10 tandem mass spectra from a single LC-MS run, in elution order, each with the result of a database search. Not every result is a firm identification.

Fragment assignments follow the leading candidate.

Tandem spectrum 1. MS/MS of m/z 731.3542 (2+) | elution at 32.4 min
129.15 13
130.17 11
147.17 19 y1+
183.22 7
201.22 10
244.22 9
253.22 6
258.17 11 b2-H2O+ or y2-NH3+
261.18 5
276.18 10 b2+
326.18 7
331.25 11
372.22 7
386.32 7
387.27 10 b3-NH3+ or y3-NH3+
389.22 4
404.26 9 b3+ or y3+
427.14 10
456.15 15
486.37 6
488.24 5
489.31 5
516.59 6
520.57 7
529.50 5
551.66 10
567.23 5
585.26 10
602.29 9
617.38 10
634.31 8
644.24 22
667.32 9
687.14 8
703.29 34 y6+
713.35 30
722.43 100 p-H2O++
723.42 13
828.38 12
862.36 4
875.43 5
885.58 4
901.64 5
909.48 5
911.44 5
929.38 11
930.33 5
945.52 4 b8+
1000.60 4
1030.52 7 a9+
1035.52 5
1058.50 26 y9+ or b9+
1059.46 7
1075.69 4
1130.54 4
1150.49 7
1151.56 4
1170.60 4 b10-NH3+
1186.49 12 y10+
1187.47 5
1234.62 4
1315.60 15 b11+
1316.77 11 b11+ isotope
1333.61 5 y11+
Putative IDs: {"KM[+15.9949]QQNIADLEQQ": "99%"}
Theoretical neutral mass: 1460.6929 Da
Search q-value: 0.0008
From protein: Myosin-9 isoform X1 (myh9b, A0AC58J082)
Termini: one end was not made by the enzyme
Residues the ladder does not order: Q3-I6, A7-D8, L9-Q11

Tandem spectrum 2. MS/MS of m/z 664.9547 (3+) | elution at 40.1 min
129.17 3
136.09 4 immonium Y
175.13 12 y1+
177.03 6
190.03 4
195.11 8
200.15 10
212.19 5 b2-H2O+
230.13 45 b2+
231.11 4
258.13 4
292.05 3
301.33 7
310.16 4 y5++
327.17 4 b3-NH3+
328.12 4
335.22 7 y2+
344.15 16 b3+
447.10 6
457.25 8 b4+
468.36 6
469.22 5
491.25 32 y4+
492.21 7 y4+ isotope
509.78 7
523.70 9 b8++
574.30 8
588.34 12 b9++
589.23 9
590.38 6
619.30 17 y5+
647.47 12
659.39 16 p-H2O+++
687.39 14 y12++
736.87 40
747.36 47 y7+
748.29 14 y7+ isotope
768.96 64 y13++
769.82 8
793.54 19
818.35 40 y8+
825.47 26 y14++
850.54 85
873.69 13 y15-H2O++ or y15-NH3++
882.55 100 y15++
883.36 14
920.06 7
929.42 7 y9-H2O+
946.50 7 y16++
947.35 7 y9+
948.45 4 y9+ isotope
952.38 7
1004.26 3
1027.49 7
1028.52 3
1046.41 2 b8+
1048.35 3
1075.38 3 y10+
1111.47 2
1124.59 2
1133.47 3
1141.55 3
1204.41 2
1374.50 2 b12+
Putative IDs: {"TQNIYEM[+15.9949]QEAGAQGVC[+57.0215]R with a sodium ion in place of a proton (+21.982 Da); the site is not settled": "90%"}

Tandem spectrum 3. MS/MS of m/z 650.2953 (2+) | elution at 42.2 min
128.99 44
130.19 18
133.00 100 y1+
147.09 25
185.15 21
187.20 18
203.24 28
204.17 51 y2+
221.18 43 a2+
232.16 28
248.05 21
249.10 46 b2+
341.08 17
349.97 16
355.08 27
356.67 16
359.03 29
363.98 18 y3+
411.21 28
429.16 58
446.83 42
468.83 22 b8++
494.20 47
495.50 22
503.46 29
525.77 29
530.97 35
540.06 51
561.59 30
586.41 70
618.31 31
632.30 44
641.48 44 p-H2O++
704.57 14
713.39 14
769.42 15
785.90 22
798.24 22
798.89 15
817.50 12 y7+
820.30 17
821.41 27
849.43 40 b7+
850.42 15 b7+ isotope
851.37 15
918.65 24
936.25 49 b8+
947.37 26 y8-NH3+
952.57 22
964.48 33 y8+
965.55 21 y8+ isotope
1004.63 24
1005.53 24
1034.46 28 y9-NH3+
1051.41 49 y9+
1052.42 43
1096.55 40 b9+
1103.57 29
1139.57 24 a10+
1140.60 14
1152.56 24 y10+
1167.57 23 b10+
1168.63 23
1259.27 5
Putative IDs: {"M[+15.9949]TSFRPISC[+57.0215]AN": "99%"}
Theoretical neutral mass: 1298.5747 Da
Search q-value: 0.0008
From protein: Beta-crystallin A4 (cryba4, Q52JI7)
Termini: one end was not made by the enzyme
Residues the ladder does not order: R5-I7

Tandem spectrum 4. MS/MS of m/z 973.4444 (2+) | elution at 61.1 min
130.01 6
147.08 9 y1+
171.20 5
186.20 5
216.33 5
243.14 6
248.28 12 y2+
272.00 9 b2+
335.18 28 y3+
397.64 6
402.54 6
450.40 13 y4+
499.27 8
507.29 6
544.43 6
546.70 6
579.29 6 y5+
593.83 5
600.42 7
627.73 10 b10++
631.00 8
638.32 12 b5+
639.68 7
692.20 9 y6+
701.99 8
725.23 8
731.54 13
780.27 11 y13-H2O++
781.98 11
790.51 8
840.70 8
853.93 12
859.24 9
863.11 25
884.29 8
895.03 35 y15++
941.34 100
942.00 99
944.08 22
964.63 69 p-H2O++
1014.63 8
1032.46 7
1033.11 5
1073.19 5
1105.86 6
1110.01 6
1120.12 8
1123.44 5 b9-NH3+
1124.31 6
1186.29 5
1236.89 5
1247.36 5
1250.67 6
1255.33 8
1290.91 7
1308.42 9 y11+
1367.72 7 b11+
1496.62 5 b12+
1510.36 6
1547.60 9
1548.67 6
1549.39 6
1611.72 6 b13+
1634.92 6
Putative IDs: {"[+42.0106]-DNPLRPEEM[+15.9949]NLEDSTK": "80%", "[+42.0106]-DNPLRP[+15.9949]EEMNLEDSTK": "5%"}
From protein: Calcium-transporting ATPase (atp2a1, Q642Z0)

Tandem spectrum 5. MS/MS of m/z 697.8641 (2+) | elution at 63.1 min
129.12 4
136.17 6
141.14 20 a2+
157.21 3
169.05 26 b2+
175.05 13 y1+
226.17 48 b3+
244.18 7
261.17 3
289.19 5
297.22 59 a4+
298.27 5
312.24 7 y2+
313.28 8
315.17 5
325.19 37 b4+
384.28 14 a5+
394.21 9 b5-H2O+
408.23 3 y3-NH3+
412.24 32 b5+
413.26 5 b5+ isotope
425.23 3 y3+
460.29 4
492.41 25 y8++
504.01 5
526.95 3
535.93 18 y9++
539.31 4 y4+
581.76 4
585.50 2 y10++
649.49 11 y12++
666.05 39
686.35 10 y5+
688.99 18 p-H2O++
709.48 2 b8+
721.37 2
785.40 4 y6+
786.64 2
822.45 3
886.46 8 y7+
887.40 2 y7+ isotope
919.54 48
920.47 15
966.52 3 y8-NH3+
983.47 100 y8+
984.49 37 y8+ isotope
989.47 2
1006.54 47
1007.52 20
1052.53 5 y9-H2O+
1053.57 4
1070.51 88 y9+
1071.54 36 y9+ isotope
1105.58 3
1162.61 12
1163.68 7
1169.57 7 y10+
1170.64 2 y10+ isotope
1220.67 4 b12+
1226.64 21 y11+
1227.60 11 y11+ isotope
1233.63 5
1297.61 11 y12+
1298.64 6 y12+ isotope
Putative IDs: {"PAGVSPTVM[+15.9949]NLHR": "99%"}
Theoretical neutral mass: 1393.7136 Da
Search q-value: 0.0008
Termini: one end was not made by the enzyme
Residues the ladder does not order: none

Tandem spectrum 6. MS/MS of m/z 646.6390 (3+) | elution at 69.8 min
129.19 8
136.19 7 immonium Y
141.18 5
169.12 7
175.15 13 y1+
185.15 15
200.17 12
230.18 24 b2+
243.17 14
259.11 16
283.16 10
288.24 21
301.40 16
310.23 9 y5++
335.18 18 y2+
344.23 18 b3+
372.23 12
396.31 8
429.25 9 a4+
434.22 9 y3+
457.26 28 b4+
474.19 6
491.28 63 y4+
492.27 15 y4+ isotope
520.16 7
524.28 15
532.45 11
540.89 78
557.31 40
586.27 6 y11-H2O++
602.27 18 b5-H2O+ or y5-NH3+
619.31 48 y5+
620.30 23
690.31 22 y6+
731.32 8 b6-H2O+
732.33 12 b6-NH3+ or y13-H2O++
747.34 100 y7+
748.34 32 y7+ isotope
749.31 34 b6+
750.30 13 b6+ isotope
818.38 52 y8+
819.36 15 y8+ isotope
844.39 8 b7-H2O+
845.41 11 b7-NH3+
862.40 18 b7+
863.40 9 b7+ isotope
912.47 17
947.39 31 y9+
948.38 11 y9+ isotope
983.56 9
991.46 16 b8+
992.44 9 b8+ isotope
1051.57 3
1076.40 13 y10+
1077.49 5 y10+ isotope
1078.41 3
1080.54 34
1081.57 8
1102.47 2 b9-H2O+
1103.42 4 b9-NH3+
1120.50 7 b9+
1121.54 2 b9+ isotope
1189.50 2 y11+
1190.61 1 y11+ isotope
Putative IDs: {"TQNIYELQ[+0.9840]EAGAQGVC[+57.0215]R": "98%"}
Theoretical neutral mass: 1936.8949 Da
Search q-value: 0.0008
Residues the ladder does not order: T1-Q2, Y5-E6

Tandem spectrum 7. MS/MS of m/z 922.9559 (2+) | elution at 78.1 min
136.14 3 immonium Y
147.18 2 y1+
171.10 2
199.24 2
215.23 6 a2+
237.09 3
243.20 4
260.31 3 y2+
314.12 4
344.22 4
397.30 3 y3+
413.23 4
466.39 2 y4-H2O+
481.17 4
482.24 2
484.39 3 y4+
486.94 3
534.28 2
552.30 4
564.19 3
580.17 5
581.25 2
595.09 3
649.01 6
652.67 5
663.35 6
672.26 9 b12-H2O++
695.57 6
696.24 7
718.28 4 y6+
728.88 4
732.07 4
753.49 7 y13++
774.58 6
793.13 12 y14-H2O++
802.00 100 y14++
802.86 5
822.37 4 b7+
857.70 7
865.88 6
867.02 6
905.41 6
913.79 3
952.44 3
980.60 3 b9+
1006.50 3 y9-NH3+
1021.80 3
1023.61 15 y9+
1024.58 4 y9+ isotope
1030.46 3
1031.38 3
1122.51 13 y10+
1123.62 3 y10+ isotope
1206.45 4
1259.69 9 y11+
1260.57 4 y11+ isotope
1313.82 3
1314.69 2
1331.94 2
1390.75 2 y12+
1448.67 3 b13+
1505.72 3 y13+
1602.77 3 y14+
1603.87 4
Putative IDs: {"IEPN[+0.9840]MHVASFAYSHIK": "98%"}
Theoretical neutral mass: 1843.8927 Da
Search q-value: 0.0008
Residues the ladder does not order: I1-E2, A8-S9, A11-Y12

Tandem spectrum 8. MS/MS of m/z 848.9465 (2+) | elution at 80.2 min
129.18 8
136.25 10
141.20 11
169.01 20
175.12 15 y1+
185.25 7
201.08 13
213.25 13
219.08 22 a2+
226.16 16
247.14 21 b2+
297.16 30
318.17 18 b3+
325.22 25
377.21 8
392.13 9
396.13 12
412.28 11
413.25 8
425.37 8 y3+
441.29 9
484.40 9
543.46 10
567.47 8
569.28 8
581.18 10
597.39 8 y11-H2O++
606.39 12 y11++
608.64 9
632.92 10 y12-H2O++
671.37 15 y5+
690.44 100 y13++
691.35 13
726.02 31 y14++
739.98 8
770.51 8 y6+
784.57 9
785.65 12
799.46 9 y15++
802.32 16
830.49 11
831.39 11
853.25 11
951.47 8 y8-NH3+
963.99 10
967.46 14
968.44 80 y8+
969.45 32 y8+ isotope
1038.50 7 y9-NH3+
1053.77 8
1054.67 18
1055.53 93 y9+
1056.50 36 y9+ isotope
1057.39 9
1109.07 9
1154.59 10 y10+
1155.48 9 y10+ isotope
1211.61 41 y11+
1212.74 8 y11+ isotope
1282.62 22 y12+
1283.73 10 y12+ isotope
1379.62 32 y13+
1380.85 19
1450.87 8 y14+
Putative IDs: {"VFAPAGVSPTVMN[+0.9840]LHR": "98%"}
Theoretical neutral mass: 1695.8767 Da
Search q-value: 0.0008
Residues the ladder does not order: P9-T10, M12-N13, L14-H15

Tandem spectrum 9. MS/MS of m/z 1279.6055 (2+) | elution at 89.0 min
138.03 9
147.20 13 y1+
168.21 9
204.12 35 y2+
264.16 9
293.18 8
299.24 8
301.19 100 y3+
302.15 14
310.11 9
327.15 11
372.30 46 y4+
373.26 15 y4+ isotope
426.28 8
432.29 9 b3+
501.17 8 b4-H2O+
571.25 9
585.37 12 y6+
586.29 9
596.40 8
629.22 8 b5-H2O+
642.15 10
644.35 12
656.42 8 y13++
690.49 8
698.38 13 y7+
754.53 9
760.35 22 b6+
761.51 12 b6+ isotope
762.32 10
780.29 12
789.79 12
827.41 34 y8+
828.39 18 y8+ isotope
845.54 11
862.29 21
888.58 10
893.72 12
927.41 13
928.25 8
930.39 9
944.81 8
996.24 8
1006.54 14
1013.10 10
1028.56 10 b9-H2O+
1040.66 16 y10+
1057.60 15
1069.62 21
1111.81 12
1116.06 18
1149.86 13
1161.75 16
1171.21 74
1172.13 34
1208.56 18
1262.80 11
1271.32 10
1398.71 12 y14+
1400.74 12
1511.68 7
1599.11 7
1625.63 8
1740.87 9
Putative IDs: {"[+42.0106]-EEMSQLTGQNSGDVNVEINVAPGK": "70%"}

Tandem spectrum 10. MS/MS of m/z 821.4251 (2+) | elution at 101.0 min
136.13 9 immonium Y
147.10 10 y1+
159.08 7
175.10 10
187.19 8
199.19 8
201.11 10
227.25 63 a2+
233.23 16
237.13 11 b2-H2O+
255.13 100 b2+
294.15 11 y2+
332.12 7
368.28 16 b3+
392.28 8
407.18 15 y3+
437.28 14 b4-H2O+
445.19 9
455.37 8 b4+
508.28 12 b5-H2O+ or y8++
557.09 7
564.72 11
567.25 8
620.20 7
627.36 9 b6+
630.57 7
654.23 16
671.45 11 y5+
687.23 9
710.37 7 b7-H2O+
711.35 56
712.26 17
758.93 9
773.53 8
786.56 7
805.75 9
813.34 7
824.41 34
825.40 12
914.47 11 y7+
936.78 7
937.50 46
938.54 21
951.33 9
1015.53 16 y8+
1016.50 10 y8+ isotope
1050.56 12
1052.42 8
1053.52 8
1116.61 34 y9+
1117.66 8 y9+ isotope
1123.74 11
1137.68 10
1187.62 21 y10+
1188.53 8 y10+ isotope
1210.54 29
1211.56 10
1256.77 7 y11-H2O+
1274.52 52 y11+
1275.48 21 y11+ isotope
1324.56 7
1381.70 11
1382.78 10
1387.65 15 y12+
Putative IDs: {"[+42.0106]-VLISATTENTYLM[+15.9949]K": "80%"}

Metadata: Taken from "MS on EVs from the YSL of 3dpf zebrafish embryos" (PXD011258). The sample comes from Danio rerio. The study characterises extracellular vesicles (exosomes) in zebrafish using CD63-pHluorin as a marker. EVs from cultured zebrafish fibroblasts were profiled first. Then EVs from dissociated 3 dpf embryos expressing CD63-pHluorin in the yolk syncytial layer were enriched by GFP-trap and compared with a background pull-down from non-expressing control embryos. The sample: material: extracellular vesicles. Cleavage enzyme: trypsin. Setup: LTQ Orbitrap, HCD. Fragment tolerance: 0.5 m/z.